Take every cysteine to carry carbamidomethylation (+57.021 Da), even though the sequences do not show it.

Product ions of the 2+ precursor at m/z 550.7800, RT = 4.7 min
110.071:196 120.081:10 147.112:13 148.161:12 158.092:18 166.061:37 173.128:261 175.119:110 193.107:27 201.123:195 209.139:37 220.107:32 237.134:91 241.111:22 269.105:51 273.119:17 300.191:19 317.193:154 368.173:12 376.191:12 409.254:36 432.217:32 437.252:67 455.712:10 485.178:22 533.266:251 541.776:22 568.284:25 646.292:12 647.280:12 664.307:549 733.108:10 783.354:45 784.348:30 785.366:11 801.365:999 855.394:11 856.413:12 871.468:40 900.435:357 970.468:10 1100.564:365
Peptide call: SIVHMTDAAR
How sure: confident, 99%
Lower-ranked matches: none in contention
Molecular formula: C45H77N15O15S
Theoretical neutral mass: 1099.5444 Da
Mass error: +0.9 ppm
Cleavages seen: 8 of 9
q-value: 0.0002
Residues whose order the peaks leave open: S1-I2
Peak identities:
801.365  y7
664.307  y6
900.435  y8
173.128  a2
533.266  y5
110.071  imm. H
201.123  b2
317.193  y3
175.119  y1
237.134  internal VH
437.252  b4
269.105  internal HM
783.354  y7-H2O
209.139  internal VH-CO
409.254  a4
432.217  y4
568.284  b5
241.111  internal HM-CO
541.776  precursor-H2O++
485.178  internal HMTD
300.191  b3
158.092  y1-NH3
646.292  y6-H2O
368.173  internal VHM
647.280  y6-NH3
855.394  b8

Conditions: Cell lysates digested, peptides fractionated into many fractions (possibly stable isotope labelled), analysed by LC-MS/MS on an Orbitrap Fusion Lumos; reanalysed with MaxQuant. Sample conditions: material: cells. Digestion enzyme: trypsin. Which instrument? Orbitrap Fusion Lumos.